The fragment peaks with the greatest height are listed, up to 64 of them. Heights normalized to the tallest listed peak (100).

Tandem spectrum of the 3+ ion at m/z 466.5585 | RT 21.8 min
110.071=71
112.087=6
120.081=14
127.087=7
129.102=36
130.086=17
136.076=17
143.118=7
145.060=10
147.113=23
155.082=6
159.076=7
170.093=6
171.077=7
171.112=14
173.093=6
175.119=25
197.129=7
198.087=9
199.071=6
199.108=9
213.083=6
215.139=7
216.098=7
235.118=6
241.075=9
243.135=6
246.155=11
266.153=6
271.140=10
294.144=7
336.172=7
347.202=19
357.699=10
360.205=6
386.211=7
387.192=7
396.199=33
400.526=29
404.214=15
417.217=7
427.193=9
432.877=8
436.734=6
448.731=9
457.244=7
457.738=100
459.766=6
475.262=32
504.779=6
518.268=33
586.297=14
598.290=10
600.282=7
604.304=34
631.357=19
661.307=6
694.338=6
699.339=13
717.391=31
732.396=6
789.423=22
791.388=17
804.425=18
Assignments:
m/z 147.113: y1
m/z 404.214: y4
m/z 271.140: y5^2+
m/z 598.290: y6
m/z 600.282: y11^2+
m/z 400.526: y11^3+
m/z 432.877: y12^3+
m/z 199.108: b2
m/z 336.172: b3
m/z 699.339: b6
m/z 129.102: y1-H2O
m/z 130.086: y1-NH3
m/z 386.211: y4-H2O
m/z 387.192: y4-NH3
m/z 171.112: a2
m/z 110.071: immonium H
m/z 120.081: immonium F
Proposed peptide: TPHCFLTGHGAEK
Match confidence: 0.99
Alternatives: nothing close
Mods: none
Error: -1.5 ppm
Backbone bonds with an ion: 8 of 12
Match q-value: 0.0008
From protein: Isoaspartyl peptidase/L-asparaginase (Asrgl1, Q8C0M9)
Organism: Mus musculus
Residues the ladder does not order: C4-L6, G10-E12

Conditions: The study covers Homo sapiens and Mus musculus. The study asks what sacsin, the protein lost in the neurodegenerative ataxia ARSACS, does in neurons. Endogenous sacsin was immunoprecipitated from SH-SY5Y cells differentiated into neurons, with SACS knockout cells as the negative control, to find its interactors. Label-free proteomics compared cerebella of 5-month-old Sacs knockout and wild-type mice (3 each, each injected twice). Mouse cerebellum lysed in 8 M urea, in-solution trypsin digestion, label-free nLC-ESI-MS/MS on Orbitrap Exploris 480; sacsin immunoprecipitation eluates from differentiated SH-SY5Y cells analysed on Q Exactive HF. Experimental condition: strain: C57BL/6; material: cerebellum; genotype: wild type; extract: whole tissue lysate (8 M urea); method: Orbitrap Exploris 480. Enzyme: trypsin. The spectra were recorded with HCD fragmentation.